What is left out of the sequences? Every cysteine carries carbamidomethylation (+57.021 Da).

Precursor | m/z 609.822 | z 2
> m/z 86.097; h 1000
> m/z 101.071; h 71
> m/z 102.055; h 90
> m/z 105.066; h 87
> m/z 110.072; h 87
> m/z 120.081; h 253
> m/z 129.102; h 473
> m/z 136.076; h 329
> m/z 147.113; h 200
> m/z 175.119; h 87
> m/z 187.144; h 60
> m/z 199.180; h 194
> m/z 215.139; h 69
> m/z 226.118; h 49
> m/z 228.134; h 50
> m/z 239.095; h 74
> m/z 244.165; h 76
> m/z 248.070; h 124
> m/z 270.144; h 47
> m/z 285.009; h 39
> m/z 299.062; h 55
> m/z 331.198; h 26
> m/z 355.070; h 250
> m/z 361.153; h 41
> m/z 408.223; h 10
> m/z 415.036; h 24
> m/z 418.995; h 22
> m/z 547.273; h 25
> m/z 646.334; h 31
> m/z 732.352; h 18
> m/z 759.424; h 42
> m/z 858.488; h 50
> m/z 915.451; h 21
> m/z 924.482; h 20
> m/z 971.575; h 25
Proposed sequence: SCIVIVSESPK (very strong, 99%)
PTMs: only the fixed ones
Formula: C52H91N13O18S
Share of listed intensity explained: 53%
Cleavages seen: 8 of 10
Observed mass: 1217.629 Da
Residues the ladder does not order: S1-C2, S7-E8
Peak annotations: 86.097 (L/I immonium) | 129.102 (y1-H2O) | 147.113 (y1) | 248.070 (b2) | 102.055 (E immonium) | 244.165 (y2) | 858.488 (y8) | 759.424 (y7) | 361.153 (b3) | 646.334 (y6) | 331.198 (y3) | 547.273 (y5) | 971.575 (y9)

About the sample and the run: Digestion was done with trypsin. Tandem mass spectra were obtained on Q Exactive HF.